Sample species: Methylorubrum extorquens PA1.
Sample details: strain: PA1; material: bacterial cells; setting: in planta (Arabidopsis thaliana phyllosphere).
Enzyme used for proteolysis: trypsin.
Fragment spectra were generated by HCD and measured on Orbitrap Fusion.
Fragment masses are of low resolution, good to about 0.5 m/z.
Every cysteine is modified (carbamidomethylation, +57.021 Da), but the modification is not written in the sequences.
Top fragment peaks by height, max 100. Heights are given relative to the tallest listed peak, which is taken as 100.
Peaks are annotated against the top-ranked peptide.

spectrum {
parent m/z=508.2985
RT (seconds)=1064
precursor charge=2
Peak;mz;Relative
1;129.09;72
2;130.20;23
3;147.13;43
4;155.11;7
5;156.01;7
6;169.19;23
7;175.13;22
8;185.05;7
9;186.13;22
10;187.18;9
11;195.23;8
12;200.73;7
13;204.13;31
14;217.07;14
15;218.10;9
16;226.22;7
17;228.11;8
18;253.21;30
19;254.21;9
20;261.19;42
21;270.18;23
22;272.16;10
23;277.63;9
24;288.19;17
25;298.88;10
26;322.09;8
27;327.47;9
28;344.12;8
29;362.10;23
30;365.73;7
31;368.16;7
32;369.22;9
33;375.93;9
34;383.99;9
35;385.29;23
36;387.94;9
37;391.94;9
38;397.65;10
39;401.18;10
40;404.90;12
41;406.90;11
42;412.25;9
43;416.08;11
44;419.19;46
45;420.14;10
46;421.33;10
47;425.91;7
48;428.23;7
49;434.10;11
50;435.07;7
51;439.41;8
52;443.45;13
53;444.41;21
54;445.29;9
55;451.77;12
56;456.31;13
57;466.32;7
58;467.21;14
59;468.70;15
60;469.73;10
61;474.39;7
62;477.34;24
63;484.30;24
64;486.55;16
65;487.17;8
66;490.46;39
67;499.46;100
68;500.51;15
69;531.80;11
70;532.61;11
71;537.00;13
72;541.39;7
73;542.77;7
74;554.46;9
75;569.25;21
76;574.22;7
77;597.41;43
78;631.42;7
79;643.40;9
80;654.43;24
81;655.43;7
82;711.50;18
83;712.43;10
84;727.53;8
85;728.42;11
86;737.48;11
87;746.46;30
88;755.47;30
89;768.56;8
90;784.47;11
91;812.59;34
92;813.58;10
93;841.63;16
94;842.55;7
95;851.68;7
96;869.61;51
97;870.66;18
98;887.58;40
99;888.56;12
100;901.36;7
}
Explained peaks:
129.09 → y1-H2O
147.13 → y1
186.13 → y2-H2O
204.13 → y2
253.21 → b2-NH3
261.19 → y3
270.18 → b2
362.10 → y4
368.16 → b3-NH3
385.29 → b3
419.19 → y5
420.14 → y5 isotope
451.77 → y9 2+
456.31 → a4
466.32 → b4-H2O
467.21 → b4-NH3
484.30 → b4
499.46 → p-H2O 2+
597.41 → b5
631.42 → y7
654.43 → b6
655.43 → b6 isotope
727.53 → a7
728.42 → y8-H2O
737.48 → b7-H2O
746.46 → y8
755.47 → b7
812.59 → b8
813.58 → b8 isotope
869.61 → b9
870.66 → b9 isotope
Shortlist:
- IRDVIGTGGK: 0.99
Modified residues: none
Elemental formula: C43H78N14O14
Calculated monoisotopic mass: 1014.5822 Da
Explained intensity: 51%
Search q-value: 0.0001
From protein: Polyribonucleotide nucleotidyltransferase (pnp, A9W8P8)
Neutral mass: 1014.582 Da